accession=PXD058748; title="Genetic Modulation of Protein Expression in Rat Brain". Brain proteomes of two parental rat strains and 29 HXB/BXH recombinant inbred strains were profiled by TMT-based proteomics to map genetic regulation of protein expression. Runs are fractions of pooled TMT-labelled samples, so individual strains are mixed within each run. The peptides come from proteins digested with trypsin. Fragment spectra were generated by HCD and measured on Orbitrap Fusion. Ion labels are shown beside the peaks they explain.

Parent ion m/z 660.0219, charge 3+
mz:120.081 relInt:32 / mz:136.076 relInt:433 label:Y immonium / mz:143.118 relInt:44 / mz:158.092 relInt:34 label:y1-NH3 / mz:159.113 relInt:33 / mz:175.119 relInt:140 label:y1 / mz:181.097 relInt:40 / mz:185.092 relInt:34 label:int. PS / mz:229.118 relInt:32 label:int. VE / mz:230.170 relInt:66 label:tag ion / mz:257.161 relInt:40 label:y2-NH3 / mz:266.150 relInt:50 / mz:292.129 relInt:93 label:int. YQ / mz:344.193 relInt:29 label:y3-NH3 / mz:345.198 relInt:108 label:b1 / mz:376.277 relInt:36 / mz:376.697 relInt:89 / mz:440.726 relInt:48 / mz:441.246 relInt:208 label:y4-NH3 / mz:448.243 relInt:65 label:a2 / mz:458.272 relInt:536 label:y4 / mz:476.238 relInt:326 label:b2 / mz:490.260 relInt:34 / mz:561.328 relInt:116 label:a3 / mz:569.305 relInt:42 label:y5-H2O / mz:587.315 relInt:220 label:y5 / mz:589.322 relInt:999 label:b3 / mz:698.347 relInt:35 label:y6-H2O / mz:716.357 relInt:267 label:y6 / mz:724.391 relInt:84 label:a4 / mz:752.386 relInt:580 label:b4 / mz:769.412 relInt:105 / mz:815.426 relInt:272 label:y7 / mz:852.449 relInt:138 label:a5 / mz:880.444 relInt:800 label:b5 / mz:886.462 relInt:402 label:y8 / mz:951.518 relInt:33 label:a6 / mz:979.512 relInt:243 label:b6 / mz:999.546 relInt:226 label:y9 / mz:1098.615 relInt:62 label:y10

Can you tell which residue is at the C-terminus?
Residue: arginine (R).

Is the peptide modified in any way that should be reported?
Yes, the peptide carries a TMT 6/10/11-plex tag on the N-terminus.

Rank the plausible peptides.
* [+229.1629]-DMLYQVLAVEEPSVR, almost certain, 99%

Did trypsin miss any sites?
No site was missed.